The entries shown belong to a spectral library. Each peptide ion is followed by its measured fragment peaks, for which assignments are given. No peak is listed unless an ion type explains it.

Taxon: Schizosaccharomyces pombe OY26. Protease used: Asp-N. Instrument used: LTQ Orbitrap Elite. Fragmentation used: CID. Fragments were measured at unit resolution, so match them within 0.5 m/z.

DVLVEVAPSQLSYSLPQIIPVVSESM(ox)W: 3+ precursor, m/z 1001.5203
> 950.40/100 [y8]
> 1401.62/63 [y12 or b13]
> 951.56/46 [y8 isotope]
> 655.32/43 [b6 or y5]
> 1063.41/33 [y9]
> 970.81/33 [b18^2+]
> 1399.96/29 [b26^2+]
> 726.25/24 [b7]
> 1064.26/14 [y9 isotope]
> 1601.69/14 [y14 or b15]
> 556.42/13 [b5]
> 1584.69/10 [y14-17 or b15-17]
> 727.32/10 [b7 isotope]
> 1514.89/9 [y13]
Assignment confidence: 98%

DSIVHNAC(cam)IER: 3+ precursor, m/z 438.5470
> 556.47/100 [y9^2+]
> 499.80/97 [y8^2+]
> 450.27/18 [y7^2+]
> 298.13/13 [b3-18]
> 304.18/11 [y2]
> 175.03/10 [y1 or a2]
> 577.32/9 [y4]
> 203.02/8 [b2]
> 316.16/4 [b3]
Assignment confidence: 99%